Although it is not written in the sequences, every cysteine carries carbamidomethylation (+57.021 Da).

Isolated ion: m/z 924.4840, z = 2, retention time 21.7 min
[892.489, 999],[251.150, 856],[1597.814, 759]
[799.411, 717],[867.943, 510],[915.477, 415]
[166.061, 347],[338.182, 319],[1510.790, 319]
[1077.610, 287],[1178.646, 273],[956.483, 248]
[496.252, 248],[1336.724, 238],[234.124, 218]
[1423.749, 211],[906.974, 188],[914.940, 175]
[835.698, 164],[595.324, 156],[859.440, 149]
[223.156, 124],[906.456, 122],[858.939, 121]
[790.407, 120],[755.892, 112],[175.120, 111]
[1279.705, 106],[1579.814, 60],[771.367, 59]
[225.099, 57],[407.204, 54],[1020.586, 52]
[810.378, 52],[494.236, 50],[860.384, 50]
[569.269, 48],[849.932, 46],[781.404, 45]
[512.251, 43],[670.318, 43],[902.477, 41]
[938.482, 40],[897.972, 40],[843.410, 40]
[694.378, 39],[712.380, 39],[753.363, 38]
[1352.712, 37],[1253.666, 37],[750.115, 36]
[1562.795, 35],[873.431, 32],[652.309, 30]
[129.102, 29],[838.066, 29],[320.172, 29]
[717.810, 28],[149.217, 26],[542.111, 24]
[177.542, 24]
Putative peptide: IHSSSGTTGKPTVVGYTR (99%)
Formula: C79H130N24O27 | Monoisotopic mass: 1846.9537 Da | Intensity explained: 83% | Backbone bonds with an ion: 14 of 17 | Neutral mass: 1846.953 Da | Residues the ladder does not order: P11-T12, G15-T17
Assignments:
* 175.120 = y1
* 223.156 = a2
* 225.099 = int. HS
* 251.150 = b2
* 320.172 = b3-H2O
* 338.182 = b3
* 407.204 = b4-H2O
* 494.236 = b5-H2O
* 496.252 = y4
* 512.251 = b5
* 569.269 = b6
* 595.324 = y5
* 652.309 = b7-H2O
* 670.318 = b7
* 694.378 = y6
* 712.380 = y14++
* 753.363 = b8-H2O
* 755.892 = y15++
* 771.367 = b8
* 790.407 = y16-H2O++
* 799.411 = y16++
* 810.378 = b9-H2O
* 858.939 = y17-H2O++
* 859.440 = y17-NH3++
* 867.943 = y17++
* 892.489 = y8
* 915.477 = p-H2O++
* 938.482 = b10-H2O
* 956.483 = b10
* 1020.586 = y9
* 1077.610 = y10
* 1178.646 = y11
* 1253.666 = b13
* 1279.705 = y12
* 1336.724 = y13
* 1352.712 = b14
* 1423.749 = y14
* 1510.790 = y15
* 1579.814 = y16-H2O
* 1597.814 = y16

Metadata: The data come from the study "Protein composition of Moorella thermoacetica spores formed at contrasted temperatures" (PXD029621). The sample derives from Moorella thermoacetica ATCC 39073. Spores lysed by bead beating, proteins given a short SDS-PAGE migration and in-gel trypsin digestion; nanoLC C18 75-min gradient on a Q Exactive Plus, data-dependent HCD, label-free spectral counting. Experimental condition: strain: ATCC 39073; material: spores; treatment: sporulation at 55 °C; medium: meat liver agar; extract: total spore protein extract. Cleaved with trypsin. The instrument was Exactive Plus, and the fragmentation method was HCD.